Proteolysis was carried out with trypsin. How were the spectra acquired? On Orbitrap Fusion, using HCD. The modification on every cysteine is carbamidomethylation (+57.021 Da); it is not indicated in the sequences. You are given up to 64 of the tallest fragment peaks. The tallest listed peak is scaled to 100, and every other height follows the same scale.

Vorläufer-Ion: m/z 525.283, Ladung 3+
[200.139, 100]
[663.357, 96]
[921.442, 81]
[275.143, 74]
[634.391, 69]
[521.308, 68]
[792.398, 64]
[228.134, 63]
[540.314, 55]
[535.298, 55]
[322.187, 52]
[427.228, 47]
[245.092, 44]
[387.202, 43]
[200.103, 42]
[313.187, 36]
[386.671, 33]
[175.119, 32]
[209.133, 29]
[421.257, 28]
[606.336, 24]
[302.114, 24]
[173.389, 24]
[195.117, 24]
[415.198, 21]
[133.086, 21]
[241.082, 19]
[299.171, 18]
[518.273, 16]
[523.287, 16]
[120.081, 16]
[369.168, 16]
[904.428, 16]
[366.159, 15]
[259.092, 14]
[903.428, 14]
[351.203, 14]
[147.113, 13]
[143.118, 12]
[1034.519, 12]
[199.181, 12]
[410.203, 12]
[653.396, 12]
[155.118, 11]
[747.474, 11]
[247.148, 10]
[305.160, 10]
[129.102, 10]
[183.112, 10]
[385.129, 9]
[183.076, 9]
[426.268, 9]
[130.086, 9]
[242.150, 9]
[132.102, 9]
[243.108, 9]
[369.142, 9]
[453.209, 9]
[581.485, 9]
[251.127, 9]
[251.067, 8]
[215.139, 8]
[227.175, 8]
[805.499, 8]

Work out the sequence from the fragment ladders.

Precursor m/z 525.283, charge 3+, neutral mass 1572.827 Da.

y ladder (C-terminus first), start = water + proton (19.018):
y1 175.119: +156.101 = R
y2 322.187: +147.068 = F
y3 421.257: +99.070 = V
y4 535.298: +114.041 = N
y5 606.336: +71.038 = A
y6 663.357: +57.021 = G
y7 792.398: +129.041 = E
y8 921.442: +129.044 = E
y9 1034.519: +113.077 = L/I
MH+ exceeds the last y ion by 539.32, corresponding to a gap, left open

With a proton (1.007) as the starting point, the b ladder from the N-terminus reads:
b2 228.134: +227.127 = a gap (could be A + R, or L/I + N, or Q + V, in either order)
b3 299.171: +71.037 = A
b4 427.228: +128.057 = Q
b5 540.314: +113.086 = L/I
b6 653.396: +113.082 = L/I

These singly charged ions give only part of the sequence: (227.127 Da)AQLLEEGANVFR. Leu and Ile weigh the same, so both are written L.

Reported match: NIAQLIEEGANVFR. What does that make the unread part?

The gap of 227.127 is NI, calculated 227.127.
The peptide's calculated mass is 1572.826 Da.

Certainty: 0.99
What each peak is: F immonium = 120.081 | y1 = 175.119 | internal-LI-CO = 199.181 | internal-AQ = 200.103 | a2 = 200.139 | internal-LI = 227.175 | b2 = 228.134 | internal-EE-H2O = 241.082 | internal-QL = 242.150 | internal-GAN = 243.108 | internal-EE = 259.092 | b3 = 299.171 | y2-NH3 = 305.160 | internal-IAQ = 313.187 | y2 = 322.187 | b4-NH3 = 410.203 | y3 = 421.257 | internal-IAQL = 426.268 | b4 = 427.228 | y4-NH3 = 518.273 | b5-NH3 = 523.287 | y4 = 535.298 | b5 = 540.314 | y5 = 606.336 | b6 = 653.396 | y6 = 663.357 | y7 = 792.398 | y8-H2O = 903.428 | y8-H2O M+1 = 904.428 | y8 = 921.442 | y9 = 1034.519